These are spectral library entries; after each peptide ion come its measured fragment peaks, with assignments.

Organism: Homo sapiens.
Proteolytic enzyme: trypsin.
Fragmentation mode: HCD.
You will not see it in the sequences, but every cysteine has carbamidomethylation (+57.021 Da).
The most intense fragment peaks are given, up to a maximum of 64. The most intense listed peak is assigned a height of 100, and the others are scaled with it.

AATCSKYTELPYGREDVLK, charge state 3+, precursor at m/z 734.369
101.0714 7
102.0556 7 immonium E
110.0719 15
115.0870 29 a2
119.0818 8
120.0810 12
129.1025 100 y1-H2O
130.0866 52 y1-NH3
133.0435 15 immonium C(cam)
136.0759 23 immonium Y
143.0817 22 b2
147.1130 60 y1
159.0765 7
175.1191 8
187.1078 7
198.1240 7
199.1074 8
216.1338 14 a3
226.1185 11 b3-H2O
227.0666 23 internal ED-H2O
231.0978 8 internal TE
233.1285 6
240.1342 4
244.1304 10 b3
245.0767 4 internal ED
258.1079 8
260.1963 16 y2
262.0858 9 internal TC
288.1188 11
316.1142 52
349.2083 11
359.2650 9 y3
359.6599 7
376.1567 9
387.1510 25
394.1613 4 internal YTE
538.7932 14 y9++
609.2904 4
718.3147 29 internal PYGRED
782.3500 4 b7
816.4481 9 y7
817.3830 12
831.3999 8
851.4095 4
866.4328 4
867.4531 6
921.9150 11 b16++
930.4845 12
948.4817 15
949.4690 4
979.5156 14 y8
981.4668 11
994.4103 4 b9-H2O
1012.4286 8 b9
1058.5597 4 y9-H2O
1059.5413 7 y9-NH3
1060.5294 4
1061.4838 7
1076.5752 49 y9
1080.5195 6
1081.5431 8
1189.6543 8 y10
1224.5414 10
1419.7281 4 y12
Match confidence: 0.99

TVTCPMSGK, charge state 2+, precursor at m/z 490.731
70.0659 15 immonium P
72.0815 12 immonium V
74.0608 8 a1
84.0451 6
84.0815 16 immonium K-NH3
86.0971 9
87.0563 2
88.0401 1
101.0714 11
101.1080 2 immonium K
102.0556 3
104.0535 2 immonium M
110.0718 5
112.0876 3
119.0819 9
120.0808 2
128.1072 5
129.0662 2
129.1025 27 y1-H2O
130.0869 5 y1-NH3
133.0434 2 immonium C(cam)
136.0758 7
147.1129 7 y1
158.0926 2
173.1285 100 a2
175.1191 12
201.1236 23 b2
204.1339 3 y2
227.0473 2
227.1014 3
229.0997 2 internal PM
231.0968 2
234.0919 3 internal TC-CO
237.1325 2
247.1433 2
255.1083 2
259.1403 2
260.1961 2
262.0862 8 internal TC
262.1398 2
272.1357 8
274.1171 2
289.1619 35
291.1662 12 y3
302.1686 2 b3
316.1311 4 internal PMS
373.1544 2 internal PMSG
375.2342 3
389.1299 2 internal CPM
391.2070 2
419.2041 5
422.2041 2 y4
462.2464 20
473.2276 1
474.1987 3
501.2499 3 y5-H2O
519.2601 39 y5
608.2802 3
616.2567 2
632.2938 2
679.2919 5 y6
680.2742 3
688.3635 9
780.3378 18 y7
Match confidence: 0.99